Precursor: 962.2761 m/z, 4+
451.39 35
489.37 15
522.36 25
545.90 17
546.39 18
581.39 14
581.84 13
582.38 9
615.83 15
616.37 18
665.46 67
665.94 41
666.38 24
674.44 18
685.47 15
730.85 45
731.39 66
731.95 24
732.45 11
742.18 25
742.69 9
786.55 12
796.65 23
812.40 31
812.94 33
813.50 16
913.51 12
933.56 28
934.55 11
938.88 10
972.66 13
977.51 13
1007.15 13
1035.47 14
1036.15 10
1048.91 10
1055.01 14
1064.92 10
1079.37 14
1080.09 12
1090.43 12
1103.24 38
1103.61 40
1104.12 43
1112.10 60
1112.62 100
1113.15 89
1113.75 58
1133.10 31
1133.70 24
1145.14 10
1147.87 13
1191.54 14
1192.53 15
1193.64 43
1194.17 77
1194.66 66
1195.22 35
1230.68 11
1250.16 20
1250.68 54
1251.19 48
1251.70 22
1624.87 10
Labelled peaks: y1 at 451.39 | y2 at 522.36 | y3 at 685.47 | y4 at 786.55 | y5 at 933.56 | y14^2+ at 1112.10 | y15^2+ at 1193.64 | y16^2+ at 1250.68 | b7 at 977.51 | b8 at 1090.43 | b13^2+ at 812.94 | b20^2+ at 1191.54 | b10-H2O at 1230.68 | b4-H2O or b11^2+ at 674.44 | y5 iso1 at 934.55
Putative peptide: (tmtpro)-SVNSLDGLASVLYPGC(cam)DTLDK(tmtpro)VFTYAK(tmtpro)
Certainty: fairly confident, 90%
PTMs: a TMTpro tag on the N-terminus, carbamidomethylation on C16, a TMTpro tag on K21 and a TMTpro tag on K27 | Precursor mass error: +0.3 ppm | Backbone bonds with an ion: 11 of 26 | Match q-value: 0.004 | Protein: Fatty acid CoA ligase Acsl3 (ACSL3, O95573) | Residues: 70-96 | Organism: Homo sapiens | Observed mass: 3845.075 Da | Residues whose order the peaks leave open: S1-G7, A9-V11, P14-D20, K21-V22

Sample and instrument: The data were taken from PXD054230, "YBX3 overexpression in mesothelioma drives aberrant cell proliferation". Taxon: Homo sapiens. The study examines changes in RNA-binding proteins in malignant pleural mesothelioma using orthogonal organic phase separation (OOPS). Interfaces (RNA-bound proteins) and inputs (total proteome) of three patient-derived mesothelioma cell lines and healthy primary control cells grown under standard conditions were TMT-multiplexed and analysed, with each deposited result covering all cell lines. Recorded for this sample: material: cultured cells; mixed conditions: mesothelioma patient-derived cell lines 7T, 8T, 13T and healthy primary control cells. The digestion used trypsin. Mass spectrometer: Orbitrap Fusion Lumos. Fragmentation method: CID. Low-resolution MS/MS; allow 0.5 m/z on fragment masses.